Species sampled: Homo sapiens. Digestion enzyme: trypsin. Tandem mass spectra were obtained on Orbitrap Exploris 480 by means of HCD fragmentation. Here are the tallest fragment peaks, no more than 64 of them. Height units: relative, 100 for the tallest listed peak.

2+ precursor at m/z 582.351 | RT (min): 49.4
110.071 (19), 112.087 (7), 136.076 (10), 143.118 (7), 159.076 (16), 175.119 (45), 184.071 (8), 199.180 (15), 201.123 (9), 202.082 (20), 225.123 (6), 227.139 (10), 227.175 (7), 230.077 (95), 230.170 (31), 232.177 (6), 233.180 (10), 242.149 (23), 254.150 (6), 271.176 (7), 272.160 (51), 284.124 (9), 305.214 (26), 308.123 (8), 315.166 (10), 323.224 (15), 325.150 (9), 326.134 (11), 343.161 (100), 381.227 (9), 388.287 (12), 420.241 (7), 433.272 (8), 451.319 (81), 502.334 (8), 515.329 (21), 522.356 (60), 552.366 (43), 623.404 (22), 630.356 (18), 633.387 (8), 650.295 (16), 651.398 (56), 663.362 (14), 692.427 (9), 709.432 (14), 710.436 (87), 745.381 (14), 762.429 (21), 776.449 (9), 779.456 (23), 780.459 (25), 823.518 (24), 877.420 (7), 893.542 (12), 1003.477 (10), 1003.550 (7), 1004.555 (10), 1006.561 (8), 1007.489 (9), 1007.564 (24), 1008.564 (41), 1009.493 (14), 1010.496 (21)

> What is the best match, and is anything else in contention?
- TGILQEAK[+304.2071] 99%

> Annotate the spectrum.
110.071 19 ?
112.087 7 ?
136.076 10 ?
143.118 7 ?
159.076 16 b2
175.119 45 ?
184.071 8 ?
199.180 15 ?
201.123 9 ?
202.082 20 ?
225.123 6 ?
227.139 10 ?
227.175 7 ?
230.077 95 ?
230.170 31 ?
232.177 6 ?
233.180 10 ?
242.149 23 ?
254.150 6 b3-H2O
271.176 7 ?
272.160 51 b3
284.124 9 ?
305.214 26 whole tag
308.123 8 ?
315.166 10 ?
323.224 15 ?
325.150 9 ?
326.134 11 ?
343.161 100 ?
381.227 9 y4-H2O++
388.287 12 ?
420.241 7 ?
433.272 8 ?
451.319 81 y1
502.334 8 ?
515.329 21 ?
522.356 60 y2
552.366 43 ?
623.404 22 ?
630.356 18 ?
633.387 8 y3-H2O
650.295 16 ?
651.398 56 y3
663.362 14 ?
692.427 9 ?
709.432 14 ?
710.436 87 ?
745.381 14 ?
762.429 21 y4-NH3
776.449 9 ?
779.456 23 y4
780.459 25 ?
823.518 24 ?
877.420 7 ?
893.542 12 ?
1003.477 10 ?
1003.550 7 ?
1004.555 10 ?
1006.561 8 ?
1007.489 9 ?
1007.564 24 ?
1008.564 41 ?
1009.493 14 ?
1010.496 21 ?